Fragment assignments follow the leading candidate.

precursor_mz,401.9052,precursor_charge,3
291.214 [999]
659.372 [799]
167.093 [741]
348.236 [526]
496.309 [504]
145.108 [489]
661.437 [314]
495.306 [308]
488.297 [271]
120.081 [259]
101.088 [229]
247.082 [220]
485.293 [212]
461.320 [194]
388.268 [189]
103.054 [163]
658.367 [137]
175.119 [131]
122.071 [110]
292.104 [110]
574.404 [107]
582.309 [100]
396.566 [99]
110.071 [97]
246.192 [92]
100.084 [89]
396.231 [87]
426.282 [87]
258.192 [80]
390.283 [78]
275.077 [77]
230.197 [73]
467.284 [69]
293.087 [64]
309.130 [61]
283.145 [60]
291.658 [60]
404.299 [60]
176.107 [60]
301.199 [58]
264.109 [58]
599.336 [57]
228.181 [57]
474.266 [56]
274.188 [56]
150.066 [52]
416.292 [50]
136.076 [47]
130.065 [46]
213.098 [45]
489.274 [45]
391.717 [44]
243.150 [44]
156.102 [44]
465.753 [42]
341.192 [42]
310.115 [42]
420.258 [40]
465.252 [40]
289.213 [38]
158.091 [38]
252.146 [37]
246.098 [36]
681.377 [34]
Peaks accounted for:
y1 +K(itraq4) 291.214
y2 +H(cam) 485.293
y2(2+) 243.150
y3 +N 599.336
b1 +(itraq4)-I 258.192
y1-17 274.188
y2-18 467.284
y3-17 582.309
y3-17(2+) 291.658
y4-17 681.377
y4-17(2+) 341.192
y5-17(2+) 391.717
y6-17(2+) 465.252
b3-18 488.297
a1 230.197
precursor-17(3+) 396.231
immonium H 110.071
immonium F 120.081
intact tag 145.108
precursor-17(3+) isotope 396.566
y6-17(2+) isotope 465.753
Best candidate: (itraq4)-IFTVNH(cam)K(itraq4) (confidence 90%)
PTMs: an iTRAQ 4-plex tag on the N-terminus, carbamidomethylation on H6 and an iTRAQ 4-plex tag on K7 | Precursor mass error: -6.4 ppm | Cleavages seen: 4 of 6 | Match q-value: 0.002 | Source protein: Complement C3 (C3, P01024) | Taxon: Homo sapiens | Precursor neutral mass: 1202.694 Da

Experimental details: Derived from Homo sapiens. Sample conditions: material: brain vessel tissue; groups in itraq mix: control and three intracranial aneurysm subgroups (pooled). Cleavage enzyme: trypsin. Mass spectrometer LTQ Orbitrap, fragmentation HCD.